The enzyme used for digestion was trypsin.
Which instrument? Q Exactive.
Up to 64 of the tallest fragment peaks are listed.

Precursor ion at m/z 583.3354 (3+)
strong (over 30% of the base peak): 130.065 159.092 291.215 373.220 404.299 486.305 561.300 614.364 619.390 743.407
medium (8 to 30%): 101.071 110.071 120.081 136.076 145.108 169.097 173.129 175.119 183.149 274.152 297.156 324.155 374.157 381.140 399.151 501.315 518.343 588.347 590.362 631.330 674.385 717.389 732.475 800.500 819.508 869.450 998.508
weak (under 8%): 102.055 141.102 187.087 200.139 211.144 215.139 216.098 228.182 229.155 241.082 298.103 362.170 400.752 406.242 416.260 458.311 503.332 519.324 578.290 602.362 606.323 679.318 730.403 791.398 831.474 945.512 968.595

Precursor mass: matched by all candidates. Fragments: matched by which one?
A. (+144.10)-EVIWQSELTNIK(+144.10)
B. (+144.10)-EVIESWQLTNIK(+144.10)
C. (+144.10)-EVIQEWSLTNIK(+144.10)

C - (+144.10)-EVIQEWSLTNIK(+144.10). Matched fragment ions of the b and y series: 8 for A, 8 for B and 11 for C.

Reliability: 90%
Annotation: 101.071 -> imm. Q, 102.055 -> imm. E, 145.108 -> cleaved tag, 159.092 -> imm. W, 215.139 -> LT internal, 216.098 -> TN internal, 274.152 -> b1, 291.215 -> y1, 373.220 -> b2, 404.299 -> y2, 458.311 -> a3, 486.305 -> b3, 501.315 -> y3-NH3, 518.343 -> y3, 602.362 -> y4-NH3, 614.364 -> b4, 619.390 -> y4, 732.475 -> y5, 743.407 -> b5, 819.508 -> y6, 998.508 -> b7-H2O